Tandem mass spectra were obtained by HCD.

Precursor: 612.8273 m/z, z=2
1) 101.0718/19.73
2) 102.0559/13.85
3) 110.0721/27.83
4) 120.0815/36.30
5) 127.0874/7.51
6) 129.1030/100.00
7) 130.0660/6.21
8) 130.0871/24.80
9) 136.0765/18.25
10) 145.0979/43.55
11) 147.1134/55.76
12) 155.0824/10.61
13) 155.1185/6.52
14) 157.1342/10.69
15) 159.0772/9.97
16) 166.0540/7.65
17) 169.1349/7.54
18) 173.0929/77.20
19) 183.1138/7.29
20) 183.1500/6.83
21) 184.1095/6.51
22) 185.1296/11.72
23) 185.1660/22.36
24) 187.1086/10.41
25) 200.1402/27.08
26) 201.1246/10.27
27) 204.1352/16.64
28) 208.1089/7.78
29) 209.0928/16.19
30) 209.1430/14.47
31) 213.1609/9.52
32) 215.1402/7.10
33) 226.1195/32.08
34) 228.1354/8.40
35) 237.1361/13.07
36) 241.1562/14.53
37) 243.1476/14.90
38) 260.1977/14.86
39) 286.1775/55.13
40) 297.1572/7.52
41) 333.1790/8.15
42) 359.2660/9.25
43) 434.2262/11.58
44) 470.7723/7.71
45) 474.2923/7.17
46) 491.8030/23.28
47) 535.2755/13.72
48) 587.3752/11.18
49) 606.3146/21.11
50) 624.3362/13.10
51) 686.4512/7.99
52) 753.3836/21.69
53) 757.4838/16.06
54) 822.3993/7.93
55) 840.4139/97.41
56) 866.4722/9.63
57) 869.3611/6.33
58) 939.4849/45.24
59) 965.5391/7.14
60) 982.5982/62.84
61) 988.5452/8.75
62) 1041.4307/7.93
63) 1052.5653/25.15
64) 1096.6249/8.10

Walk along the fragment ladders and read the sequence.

In neutral form, the 2+ precursor at m/z 612.8273 has a mass of 1223.640 Da.

Stepping through the y ions from the C-terminus, beginning from water plus a proton (19.018):
y1 147.1134: +128.0956 = K
y 333.1790: +186.0656 = a mass that would fit W, or A + D, or E + G
y 434.2262: +101.0472 = T
y 535.2755: +101.0493 = T
y 606.3146: +71.0391 = A
y 753.3836: +147.0690 = F
y 840.4139: +87.0303 = S
y 939.4849: +99.0710 = V
y 1052.5653: +113.0804 = L/I
Intact peptide (MH+) less the final y ion: 172.08 = a mass that would fit A + T

Stepping through the b ions from the N-terminus, beginning from a proton (1.007):
b2 173.0929: +172.0856 = a mass that would fit A + T
b3 286.1775: +113.0846 = L/I

Partial sequence: <172.0856>LVSFATT<186.0656>K. Mass does not tell L from I, so L stands for either.

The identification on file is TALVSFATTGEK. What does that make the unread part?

- TA: calculated 172.085, observed 172.0856
- GE: calculated 186.064, observed 186.0656
Its calculated mass is 1223.640 Da, and the precursor gives 1223.640.

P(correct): 90%
Fragment ions:
- y1, 147.1134
- y3, 333.1790
- y4, 434.2262
- y5, 535.2755
- y6, 606.3146
- y7, 753.3836
- y8, 840.4139
- y9, 939.4849
- y10, 1052.5653
- b2, 173.0929
- b3, 286.1775
- y1-18, 129.1030
- y1-17, 130.0871
- y8-18, 822.3993
- b2-18, 155.0824
- a2, 145.0979
- int AL-28, 157.1342
- int TG, 159.0772
- int AL, 185.1296
- int LV-28, 185.1660
- int VS, 187.1086
- int LV, 213.1609
- imm. E, 102.0559
- imm. F, 120.0815